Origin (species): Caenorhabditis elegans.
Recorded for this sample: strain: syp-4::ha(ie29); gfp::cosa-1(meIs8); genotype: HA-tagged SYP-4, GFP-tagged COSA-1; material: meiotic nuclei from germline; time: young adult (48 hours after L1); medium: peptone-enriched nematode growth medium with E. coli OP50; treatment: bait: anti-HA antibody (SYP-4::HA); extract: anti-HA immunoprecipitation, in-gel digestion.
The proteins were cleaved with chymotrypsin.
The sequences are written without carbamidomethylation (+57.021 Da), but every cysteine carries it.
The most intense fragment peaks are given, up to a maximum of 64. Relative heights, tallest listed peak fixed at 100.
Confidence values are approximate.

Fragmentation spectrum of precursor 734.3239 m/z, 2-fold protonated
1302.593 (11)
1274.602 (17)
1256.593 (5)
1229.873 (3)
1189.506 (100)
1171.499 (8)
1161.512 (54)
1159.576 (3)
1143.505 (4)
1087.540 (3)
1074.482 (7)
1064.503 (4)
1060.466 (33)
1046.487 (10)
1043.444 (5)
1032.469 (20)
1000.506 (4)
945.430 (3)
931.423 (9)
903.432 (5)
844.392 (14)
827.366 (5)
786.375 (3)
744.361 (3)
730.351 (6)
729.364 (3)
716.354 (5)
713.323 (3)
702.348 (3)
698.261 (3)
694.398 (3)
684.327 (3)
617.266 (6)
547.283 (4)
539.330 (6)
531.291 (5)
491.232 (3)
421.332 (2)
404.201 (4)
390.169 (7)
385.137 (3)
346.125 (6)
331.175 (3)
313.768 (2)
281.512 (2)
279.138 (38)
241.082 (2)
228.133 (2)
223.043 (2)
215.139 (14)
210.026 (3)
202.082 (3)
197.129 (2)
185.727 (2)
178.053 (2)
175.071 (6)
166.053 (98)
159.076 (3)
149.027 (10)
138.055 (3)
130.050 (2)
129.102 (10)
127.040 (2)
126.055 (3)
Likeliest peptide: DSNSGRLNSEELM[+15.9949] (prob. 98%)
Error: +1.7 ppm
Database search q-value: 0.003
Protein match: Innexin-16 (inx-16, O61787)
Position in protein: 335-347
Taxon: Caenorhabditis elegans
Residues whose order the peaks leave open: D1-S4, G5-R6
Interpreted peaks:
1302.593 (11) b(12)
1274.602 (17) a(12)
1256.593 (5) ?
1229.873 (3) ?
1189.506 (100) b(11)
1171.499 (8) b(11)-H2O
1161.512 (54) a(11)
1159.576 (3) ?
1143.505 (4) ?
1087.540 (3) y(10)-CH4SO
1074.482 (7) ?
1064.503 (4) y(9)
1060.466 (33) b(10)
1046.487 (10) y(9)-H2O
1043.444 (5) b(10)-NH3
1032.469 (20) a(10)
1000.506 (4) y(9)-CH4SO
945.430 (3) ?
931.423 (9) b(9)
903.432 (5) a(9)
844.392 (14) b(8)
827.366 (5) b(8)-NH3
786.375 (3) ?
744.361 (3) ?
730.351 (6) b(7)
729.364 (3) ?
716.354 (5) ?
713.323 (3) b(7)-NH3
702.348 (3) ?
698.261 (3) ?
694.398 (3) ?
684.327 (3) ?
617.266 (6) b(6)
547.283 (4) ?
539.330 (6) ?
531.291 (5) ?
491.232 (3) ?
421.332 (2) ?
404.201 (4) ?
390.169 (7) y(3)-H2O
385.137 (3) ?
346.125 (6) internal SEE
331.175 (3) ?
313.768 (2) ?
281.512 (2) ?
279.138 (38) y(2)
241.082 (2) ?
228.133 (2) internal LN
223.043 (2) ?
215.139 (14) y(2)-CH4SO
210.026 (3) ?
202.082 (3) internal SN
197.129 (2) ?
185.727 (2) ?
178.053 (2) ?
175.071 (6) a(2)
166.053 (98) y(1)
159.076 (3) ?
149.027 (10) ?
138.055 (3) ?
130.050 (2) ?
129.102 (10) ?
127.040 (2) ?
126.055 (3) ?